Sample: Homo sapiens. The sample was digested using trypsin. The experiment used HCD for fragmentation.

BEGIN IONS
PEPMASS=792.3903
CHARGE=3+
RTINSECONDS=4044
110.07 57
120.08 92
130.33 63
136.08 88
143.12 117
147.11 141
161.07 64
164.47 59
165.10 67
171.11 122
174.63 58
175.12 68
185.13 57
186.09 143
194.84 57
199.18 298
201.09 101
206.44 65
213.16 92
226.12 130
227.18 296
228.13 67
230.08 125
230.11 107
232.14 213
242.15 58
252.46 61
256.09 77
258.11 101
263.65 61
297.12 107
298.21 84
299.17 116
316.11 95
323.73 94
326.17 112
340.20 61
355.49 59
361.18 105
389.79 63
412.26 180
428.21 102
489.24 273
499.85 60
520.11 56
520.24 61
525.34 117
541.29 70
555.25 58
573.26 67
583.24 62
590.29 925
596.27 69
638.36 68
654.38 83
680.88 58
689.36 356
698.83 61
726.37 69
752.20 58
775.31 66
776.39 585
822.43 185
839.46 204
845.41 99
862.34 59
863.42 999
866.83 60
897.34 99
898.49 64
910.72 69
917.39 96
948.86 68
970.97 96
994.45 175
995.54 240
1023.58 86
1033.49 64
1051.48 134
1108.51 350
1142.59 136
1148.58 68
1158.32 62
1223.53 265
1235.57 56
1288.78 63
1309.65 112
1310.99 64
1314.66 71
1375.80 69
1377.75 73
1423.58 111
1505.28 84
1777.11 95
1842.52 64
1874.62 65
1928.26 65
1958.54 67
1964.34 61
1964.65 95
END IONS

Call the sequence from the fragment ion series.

Charge 3+ and m/z 792.3903 put the neutral mass of the precursor at 2374.149 Da.

y ladder (C-terminus first), start = water + proton (19.018):
y1 175.12: +156.10 = R
y2 232.14: +57.02 = G
y3 361.18: +129.04 = E
y4 489.24: +128.06 = Q
y5 590.29: +101.05 = T
y6 689.36: +99.07 = V
y7 776.39: +87.03 = S
y8 863.42: +87.03 = S
y9 994.45: +131.03 = M
y10 1051.48: +57.03 = G
y11 1108.51: +57.03 = G
y12 1223.53: +115.02 = D
From the final y ion to the full peptide (MH+): 1151.63 = a stretch of undetermined residues

b ladder (N-terminus first), start = proton (1.007):
b2 227.18: +226.17 = a gap consistent with L/I + L/I
b3 298.21: +71.03 = A
b4 412.26: +114.05 = N
b5 525.34: +113.08 = L/I
b6 654.38: +129.04 = E
b8 839.46: +185.08 = a mass that would fit A + N, or G + Q
b10 1023.58: +184.12 = a mass that would fit A + L/I

From b 1023.58, y 1223.53 and the neutral mass: 129.05 = E

Reading, N- to C-terminus: [226.17]ANLE[185.08][184.12]EDGGMSSVTQEGR (unresolved stretches are given as masses). L = Leu or Ile.

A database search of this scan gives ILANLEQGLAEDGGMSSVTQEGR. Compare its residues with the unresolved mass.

226.17 Da is IL, whose residues add up to 226.168.
185.08 Da is QG, whose residues add up to 185.080.
184.12 Da is LA, whose residues add up to 184.121.
The peptide's calculated mass is 2374.143 Da.

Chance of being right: 0.99
Ion assignments:
175.12 → y1
232.14 → y2
361.18 → y3
489.24 → y4
590.29 → y5
689.36 → y6
776.39 → y7
863.42 → y8
994.45 → y9
1051.48 → y10
1108.51 → y11
1223.53 → y12
227.18 → b2
298.21 → b3
412.26 → b4
525.34 → b5
654.38 → b6
839.46 → b8
1023.58 → b10
573.26 → y5-NH3
845.41 → y8-H2O
822.43 → b8-NH3
199.18 → a2
143.12 → internal GL-CO
171.11 → internal GL
185.13 → internal LA
186.09 → internal AN
201.09 → internal AE
228.13 → internal NL
230.08 → internal DGG
230.11 → internal TQ
242.15 → internal GLA
258.11 → internal EQ
299.17 → internal LAN
316.11 → internal AED
428.21 → internal ANLE